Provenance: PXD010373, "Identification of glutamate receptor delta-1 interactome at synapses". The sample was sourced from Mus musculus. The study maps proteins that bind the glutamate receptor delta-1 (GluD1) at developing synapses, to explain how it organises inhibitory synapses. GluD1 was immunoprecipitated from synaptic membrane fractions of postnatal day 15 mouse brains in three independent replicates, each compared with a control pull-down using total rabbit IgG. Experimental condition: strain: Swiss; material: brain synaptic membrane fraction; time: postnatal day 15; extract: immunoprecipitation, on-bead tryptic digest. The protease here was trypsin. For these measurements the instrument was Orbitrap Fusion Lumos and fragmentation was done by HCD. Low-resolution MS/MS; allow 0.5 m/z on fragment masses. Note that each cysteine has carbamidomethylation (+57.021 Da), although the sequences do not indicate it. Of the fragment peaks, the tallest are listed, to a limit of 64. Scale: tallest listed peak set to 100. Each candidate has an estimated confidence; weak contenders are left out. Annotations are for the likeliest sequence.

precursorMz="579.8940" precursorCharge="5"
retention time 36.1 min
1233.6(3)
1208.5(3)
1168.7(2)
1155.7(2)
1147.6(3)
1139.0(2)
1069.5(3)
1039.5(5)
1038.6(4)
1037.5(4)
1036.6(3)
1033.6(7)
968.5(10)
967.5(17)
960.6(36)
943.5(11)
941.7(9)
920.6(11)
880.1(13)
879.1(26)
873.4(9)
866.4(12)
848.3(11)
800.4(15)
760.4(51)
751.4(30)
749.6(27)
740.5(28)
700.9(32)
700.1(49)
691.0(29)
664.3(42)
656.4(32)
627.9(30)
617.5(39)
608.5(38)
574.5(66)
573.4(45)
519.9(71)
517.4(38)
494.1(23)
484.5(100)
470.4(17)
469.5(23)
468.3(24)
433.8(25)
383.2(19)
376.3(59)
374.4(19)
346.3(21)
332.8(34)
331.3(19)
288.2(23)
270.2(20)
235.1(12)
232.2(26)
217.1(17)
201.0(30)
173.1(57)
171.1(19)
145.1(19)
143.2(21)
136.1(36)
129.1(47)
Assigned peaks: 232.2 y(2); 331.3 y(3); 468.3 y(4); 664.3 y(6); 332.8 y(6)^2; 751.4 y(7); 376.3 y(7)^2; 866.4 y(8); 433.8 y(8)^2; 967.5 y(9); 484.5 y(9)^2; 1038.6 y(10); 519.9 y(10)^2; 627.9 y(12)^2; 656.4 y(13)^2; 700.1 y(14)^2; 1033.6 b(9); 517.4 b(9)^2; 617.5 b(11)^2; 749.6 b(13)^2; 879.1 b(16)^2; 740.5 b(13)-H2O^2; 920.6 b(17)-H2O^2; 136.1 imm(Y); 968.5 y(9)+i
Interpretation: IKGIHPYHSLSYTSGDTATDSPVHVGR 0.98
Modifications: none
Chemical formula: C127H195N37O41
Mass error: +0.9 ppm
Intensity explained: 51%
Cleavages seen: 14 of 26
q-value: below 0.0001